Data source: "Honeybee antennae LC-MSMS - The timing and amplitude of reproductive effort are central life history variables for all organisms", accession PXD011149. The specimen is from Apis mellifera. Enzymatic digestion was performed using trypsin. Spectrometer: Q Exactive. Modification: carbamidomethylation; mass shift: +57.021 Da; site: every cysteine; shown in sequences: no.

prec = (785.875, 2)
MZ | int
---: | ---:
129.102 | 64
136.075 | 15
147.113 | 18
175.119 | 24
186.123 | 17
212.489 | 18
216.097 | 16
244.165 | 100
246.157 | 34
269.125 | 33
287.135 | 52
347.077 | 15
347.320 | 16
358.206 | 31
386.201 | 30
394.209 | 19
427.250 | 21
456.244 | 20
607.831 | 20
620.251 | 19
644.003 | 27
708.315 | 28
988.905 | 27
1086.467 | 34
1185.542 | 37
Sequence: ATNVVMNYTETEAK (highly likely, 90%)
PTMs: none
Molecular formula: C66H107N17O25S
Theoretical neutral mass: 1569.7345 Da
Matched intensity: 43%
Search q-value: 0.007
Organism: Apis mellifera
Neutral mass: 1569.735 Da
Matched peaks: y1+ = 147.113; y9+ = 1086.467; y10+ = 1185.542; b3+ = 287.135; b4+ = 386.201; y1-H2O+ = 129.102; b3-H2O+ = 269.125; a4+ = 358.206; Y immonium = 136.075